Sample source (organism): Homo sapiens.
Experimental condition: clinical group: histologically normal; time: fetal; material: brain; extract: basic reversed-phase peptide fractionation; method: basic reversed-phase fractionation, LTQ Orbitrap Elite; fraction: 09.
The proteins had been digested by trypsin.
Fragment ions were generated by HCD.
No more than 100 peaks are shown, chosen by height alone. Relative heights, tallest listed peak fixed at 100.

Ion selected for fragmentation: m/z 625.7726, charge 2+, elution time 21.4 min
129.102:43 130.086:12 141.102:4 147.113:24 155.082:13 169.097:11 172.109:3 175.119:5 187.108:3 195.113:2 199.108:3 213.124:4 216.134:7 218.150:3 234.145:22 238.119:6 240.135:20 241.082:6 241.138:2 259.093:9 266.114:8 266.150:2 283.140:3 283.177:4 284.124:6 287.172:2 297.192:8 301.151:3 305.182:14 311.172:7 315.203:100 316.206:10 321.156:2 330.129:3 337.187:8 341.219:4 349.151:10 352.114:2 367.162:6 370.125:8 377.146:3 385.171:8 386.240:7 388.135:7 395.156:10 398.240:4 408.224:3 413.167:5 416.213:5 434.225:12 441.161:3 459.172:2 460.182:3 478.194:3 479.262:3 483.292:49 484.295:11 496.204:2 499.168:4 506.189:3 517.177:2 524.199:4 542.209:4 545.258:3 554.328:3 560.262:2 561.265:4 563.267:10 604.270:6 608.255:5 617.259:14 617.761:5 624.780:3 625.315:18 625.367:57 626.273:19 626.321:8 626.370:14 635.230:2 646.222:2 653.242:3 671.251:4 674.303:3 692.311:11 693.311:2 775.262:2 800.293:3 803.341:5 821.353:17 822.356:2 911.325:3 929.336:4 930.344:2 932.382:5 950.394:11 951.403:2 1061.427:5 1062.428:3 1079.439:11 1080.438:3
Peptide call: (carb)-KEEEEEEASK
Confidence in the match: 99%
Calculated monoisotopic mass: 1249.5310 Da | Mass error: -0.3 ppm | Share of listed intensity explained: 37% | Backbone bonds with an ion: 9 of 9
Assigned peaks:
mz,ion
129.102,y1-H2O
130.086,y1-NH3
147.113,y1
172.109,b1
216.134,y2-H2O
234.145,y2
283.140,b2-H2O
284.124,b2-NH3
287.172,y3-H2O
301.151,b2
305.182,y3
330.129,EEA internal
370.125,EEE-H2O internal
388.135,EEE internal
413.167,b3-NH3
416.213,y4-H2O
434.225,y4
459.172,EEEA internal
517.177,EEEE internal
542.209,b4-NH3
545.258,y5-H2O
563.267,y5
617.259,p-NH3(2+)
617.761,p-NH3(2+) iso1
671.251,b5-NH3
674.303,y6-H2O
692.311,y6
693.311,y6 iso1
800.293,b6-NH3
803.341,y7-H2O
821.353,y7
822.356,y7 iso1
929.336,b7-NH3
930.344,b7-NH3 iso1
932.382,y8-H2O
950.394,y8
951.403,y8 iso1
1061.427,y9-H2O
1062.428,y9-H2O iso1
1079.439,y9
1080.438,y9 iso1